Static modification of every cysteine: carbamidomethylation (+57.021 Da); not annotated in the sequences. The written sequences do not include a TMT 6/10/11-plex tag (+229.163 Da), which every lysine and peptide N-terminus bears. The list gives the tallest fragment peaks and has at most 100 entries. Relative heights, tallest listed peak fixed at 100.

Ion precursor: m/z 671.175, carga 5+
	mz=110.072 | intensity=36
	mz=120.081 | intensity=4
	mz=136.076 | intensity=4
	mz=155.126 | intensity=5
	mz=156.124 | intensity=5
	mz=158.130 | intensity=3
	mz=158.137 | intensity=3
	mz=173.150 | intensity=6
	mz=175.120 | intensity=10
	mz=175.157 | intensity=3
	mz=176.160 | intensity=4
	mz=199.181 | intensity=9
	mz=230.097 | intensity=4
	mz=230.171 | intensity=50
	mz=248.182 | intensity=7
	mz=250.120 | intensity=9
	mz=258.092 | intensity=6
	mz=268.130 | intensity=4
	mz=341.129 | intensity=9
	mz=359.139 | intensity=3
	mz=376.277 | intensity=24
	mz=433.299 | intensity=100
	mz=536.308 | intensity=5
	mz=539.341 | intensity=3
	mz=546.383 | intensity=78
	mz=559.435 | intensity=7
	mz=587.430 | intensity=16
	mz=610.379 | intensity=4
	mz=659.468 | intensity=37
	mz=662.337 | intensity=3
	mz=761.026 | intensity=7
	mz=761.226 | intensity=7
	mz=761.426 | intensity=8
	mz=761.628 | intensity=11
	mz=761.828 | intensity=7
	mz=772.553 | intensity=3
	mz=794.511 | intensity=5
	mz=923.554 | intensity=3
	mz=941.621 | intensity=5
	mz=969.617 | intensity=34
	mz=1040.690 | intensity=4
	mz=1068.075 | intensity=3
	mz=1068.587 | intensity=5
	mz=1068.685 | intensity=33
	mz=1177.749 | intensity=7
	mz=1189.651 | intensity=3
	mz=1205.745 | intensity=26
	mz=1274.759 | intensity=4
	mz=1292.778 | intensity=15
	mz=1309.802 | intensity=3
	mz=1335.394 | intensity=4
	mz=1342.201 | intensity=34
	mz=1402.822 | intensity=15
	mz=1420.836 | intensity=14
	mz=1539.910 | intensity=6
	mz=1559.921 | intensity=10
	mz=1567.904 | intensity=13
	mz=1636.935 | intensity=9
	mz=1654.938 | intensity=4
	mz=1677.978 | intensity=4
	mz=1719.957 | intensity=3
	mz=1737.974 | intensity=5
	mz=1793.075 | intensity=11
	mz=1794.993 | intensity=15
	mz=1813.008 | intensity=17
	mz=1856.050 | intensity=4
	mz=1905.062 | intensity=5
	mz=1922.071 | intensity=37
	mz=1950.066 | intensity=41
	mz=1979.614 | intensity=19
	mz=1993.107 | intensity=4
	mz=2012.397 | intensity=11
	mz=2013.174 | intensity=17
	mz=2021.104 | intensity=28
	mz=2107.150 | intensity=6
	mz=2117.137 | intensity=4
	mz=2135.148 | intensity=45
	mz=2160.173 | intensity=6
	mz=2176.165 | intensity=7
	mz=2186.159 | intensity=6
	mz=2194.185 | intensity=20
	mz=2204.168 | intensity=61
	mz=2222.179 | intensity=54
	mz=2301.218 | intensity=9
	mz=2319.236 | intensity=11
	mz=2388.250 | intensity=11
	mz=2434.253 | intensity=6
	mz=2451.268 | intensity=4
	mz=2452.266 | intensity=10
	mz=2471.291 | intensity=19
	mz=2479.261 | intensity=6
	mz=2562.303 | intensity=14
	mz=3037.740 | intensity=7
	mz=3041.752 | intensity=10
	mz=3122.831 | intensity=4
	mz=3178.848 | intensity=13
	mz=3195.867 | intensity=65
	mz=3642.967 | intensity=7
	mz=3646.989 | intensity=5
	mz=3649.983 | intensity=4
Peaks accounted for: 376.277 [y1 +K], 433.299 [y2 +G], 546.383 [y3 +I], 659.468 [y4 +I], 772.553 [y5 +I], 587.430 [b1 +K], 969.617 [b5], 1068.685 [b6 +V], 1205.745 [b7 +H], 1292.778 [b8 +S], 1420.836 [b9 +Q], 1567.904 [b10 +F], 1654.938 [b11 +S], 1813.008 [b13 +TG], 1950.066 [b14 +H], 2021.104 [b15 +A], 2135.148 [b16 +N], 1068.075 [b16++], 2222.179 [b17 +S], 2319.236 [b18 +P], 2479.261 [b19 +C], 761.426 [y12-H2O++], 1274.759 [b8-H2O], 1402.822 [b9-H2O], 1636.935 [b11-H2O], 1737.974 [b12-H2O], 1794.993 [b13-H2O], 2117.137 [b16-H2O], 2204.168 [b17-H2O], 2301.218 [b18-H2O], 2562.303 [b20-H2O], 559.435 [a1], 941.621 [a5], 1040.690 [a6], 1177.749 [a7], 1539.910 [a10], 1922.071 [a14], 1993.107 [a15], 2107.150 [a16], 2194.185 [a17], 2451.268 [a19], 230.097 [internal PC-CO], 258.092 [internal PC], 341.129 [internal PCT-H2O], 359.139 [internal PCT], 110.072 [H immonium], 120.081 [F immonium], 230.171 [whole tag], 2452.266 [a19 isotope]
Leading candidate: KPVGEVHSQFSTGHANSPCTIIIGK - confident, 99%
Modifications: only the fixed ones
Formula: C140[13C]12H246N37[15N]3O42S
Matched intensity: 69%
Backbone bonds with an ion: 20 of 24
Source protein: Proliferation marker protein Ki-67 (MKI67, P46013)
Residues: 697-721
Taxon: Homo sapiens
Observed mass: 3350.839 Da
Residues the ladder does not order: P2-E5, T12-G13

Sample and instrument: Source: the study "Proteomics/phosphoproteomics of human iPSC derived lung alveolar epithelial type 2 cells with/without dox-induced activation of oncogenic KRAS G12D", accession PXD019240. The specimen is from Homo sapiens. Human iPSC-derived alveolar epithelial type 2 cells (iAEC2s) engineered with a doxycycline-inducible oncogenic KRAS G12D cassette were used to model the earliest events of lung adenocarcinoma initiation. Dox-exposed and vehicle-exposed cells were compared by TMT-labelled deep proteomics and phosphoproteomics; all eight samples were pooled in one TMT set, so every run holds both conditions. Sample details: strain: iPSC line with NKX2-1 GFP and SFTPC tdTomato reporters; material: iPSC-derived alveolar epithelial type 2 cells; genotype: doxycycline-inducible KRAS G12D in AAVS1; extract: whole proteome; tmt mix: doxycycline vs vehicle. Cleavage enzyme: trypsin. The instrument used was Q Exactive HF-X. Note that fragments of known charge are reported as if singly charged.